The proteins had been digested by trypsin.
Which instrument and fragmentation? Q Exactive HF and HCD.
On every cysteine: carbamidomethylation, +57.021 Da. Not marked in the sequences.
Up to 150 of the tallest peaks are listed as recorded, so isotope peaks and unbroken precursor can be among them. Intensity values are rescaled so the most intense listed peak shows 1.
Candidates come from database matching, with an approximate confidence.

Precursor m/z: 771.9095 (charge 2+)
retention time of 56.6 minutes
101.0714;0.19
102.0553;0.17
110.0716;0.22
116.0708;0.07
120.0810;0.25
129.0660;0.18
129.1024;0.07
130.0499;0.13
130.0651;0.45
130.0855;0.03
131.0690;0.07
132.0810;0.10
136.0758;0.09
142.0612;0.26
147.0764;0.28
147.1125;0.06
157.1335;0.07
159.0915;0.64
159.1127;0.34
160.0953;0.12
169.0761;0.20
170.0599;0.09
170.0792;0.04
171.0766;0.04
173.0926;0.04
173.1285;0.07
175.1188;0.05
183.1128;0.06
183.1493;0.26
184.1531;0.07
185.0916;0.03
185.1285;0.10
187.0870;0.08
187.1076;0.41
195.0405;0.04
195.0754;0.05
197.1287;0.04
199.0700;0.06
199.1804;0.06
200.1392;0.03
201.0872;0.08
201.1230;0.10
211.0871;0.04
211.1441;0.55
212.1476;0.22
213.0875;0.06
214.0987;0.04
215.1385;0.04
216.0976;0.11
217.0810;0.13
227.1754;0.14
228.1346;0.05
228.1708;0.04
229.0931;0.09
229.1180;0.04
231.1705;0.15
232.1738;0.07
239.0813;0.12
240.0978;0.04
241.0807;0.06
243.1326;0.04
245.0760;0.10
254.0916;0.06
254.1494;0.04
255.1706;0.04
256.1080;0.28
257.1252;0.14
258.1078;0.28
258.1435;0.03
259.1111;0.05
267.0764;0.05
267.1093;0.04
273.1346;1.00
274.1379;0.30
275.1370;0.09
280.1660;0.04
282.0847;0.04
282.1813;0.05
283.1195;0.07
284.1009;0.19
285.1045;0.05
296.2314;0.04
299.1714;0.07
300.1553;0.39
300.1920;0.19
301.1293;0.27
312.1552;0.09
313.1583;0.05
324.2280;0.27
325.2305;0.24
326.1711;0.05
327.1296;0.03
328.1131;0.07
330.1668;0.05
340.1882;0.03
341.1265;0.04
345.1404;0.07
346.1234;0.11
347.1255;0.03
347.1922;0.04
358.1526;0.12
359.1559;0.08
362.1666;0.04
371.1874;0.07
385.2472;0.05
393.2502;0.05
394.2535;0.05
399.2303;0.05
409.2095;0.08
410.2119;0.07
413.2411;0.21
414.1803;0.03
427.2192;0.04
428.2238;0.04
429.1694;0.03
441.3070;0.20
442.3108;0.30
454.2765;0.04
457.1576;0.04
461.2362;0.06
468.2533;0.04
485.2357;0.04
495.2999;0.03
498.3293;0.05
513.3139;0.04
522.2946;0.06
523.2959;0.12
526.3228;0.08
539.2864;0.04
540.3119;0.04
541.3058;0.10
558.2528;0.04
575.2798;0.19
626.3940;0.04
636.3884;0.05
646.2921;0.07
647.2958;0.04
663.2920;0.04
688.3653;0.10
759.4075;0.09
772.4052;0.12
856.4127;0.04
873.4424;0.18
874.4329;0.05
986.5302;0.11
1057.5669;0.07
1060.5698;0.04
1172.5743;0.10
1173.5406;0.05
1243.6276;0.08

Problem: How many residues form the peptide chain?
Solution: 15 residues long.

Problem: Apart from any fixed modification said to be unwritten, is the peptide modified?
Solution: The answer is no.

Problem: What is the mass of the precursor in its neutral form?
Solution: Mass (neutral) 1541.804 Da, computed as (m/z − 1.00728) × 2.

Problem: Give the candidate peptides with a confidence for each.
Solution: SVLADALNAINNAEK (confident)

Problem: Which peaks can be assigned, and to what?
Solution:
102.0553: E immonium
129.1024: y1-H2O
130.0855: y1-NH3
147.1125: y1
159.1127: a2
187.1076: b2
258.1435: y2-H2O
282.1813: b3-H2O
300.1920: b3
330.1668: y3-NH3
347.1922: y3
461.2362: y4
539.2864: b6-H2O
558.2528: y5-NH3
575.2798: y5
688.3653: y6
759.4075: y7
856.4127: y8-NH3
873.4424: y8
986.5302: y9
1057.5669: y10
1243.6276: y12

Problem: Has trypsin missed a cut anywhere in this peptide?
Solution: Count: 0.

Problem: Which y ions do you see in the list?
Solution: y1, y3, y4, y5, y6, y7, y8, y9, y10 and y12.

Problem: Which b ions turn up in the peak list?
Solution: b2 and b3.